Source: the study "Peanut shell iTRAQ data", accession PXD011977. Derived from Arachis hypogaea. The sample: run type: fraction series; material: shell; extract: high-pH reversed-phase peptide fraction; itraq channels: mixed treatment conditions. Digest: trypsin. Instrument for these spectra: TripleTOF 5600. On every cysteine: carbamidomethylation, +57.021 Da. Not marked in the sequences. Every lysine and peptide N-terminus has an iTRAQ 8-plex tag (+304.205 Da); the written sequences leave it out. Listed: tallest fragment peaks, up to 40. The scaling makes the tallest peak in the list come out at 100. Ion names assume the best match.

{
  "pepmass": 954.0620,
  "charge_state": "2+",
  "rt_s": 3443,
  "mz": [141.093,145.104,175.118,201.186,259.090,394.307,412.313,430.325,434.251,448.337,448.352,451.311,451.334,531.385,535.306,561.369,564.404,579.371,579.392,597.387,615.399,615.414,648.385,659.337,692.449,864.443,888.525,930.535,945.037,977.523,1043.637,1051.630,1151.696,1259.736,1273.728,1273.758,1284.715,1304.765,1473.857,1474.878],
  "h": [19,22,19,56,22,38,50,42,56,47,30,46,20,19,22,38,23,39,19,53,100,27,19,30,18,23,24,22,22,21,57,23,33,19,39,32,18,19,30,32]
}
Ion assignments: [(175.118, "y1"), (1043.637, "y9"), (1259.736, "y11"), (1473.857, "y13"), (434.251, "b1"), (535.306, "b2"), (648.385, "b3"), (1304.765, "b9"), (945.037, "precursor-H2O²⁺")]
Peptide call: ETLTDLTIIEVLSR (fairly confident, 90%)
Backbone bonds with an ion: 6 of 13
Measured neutral mass: 1906.109 Da
Stretches of unproven order: T4-D5, L6-I9, E10-S13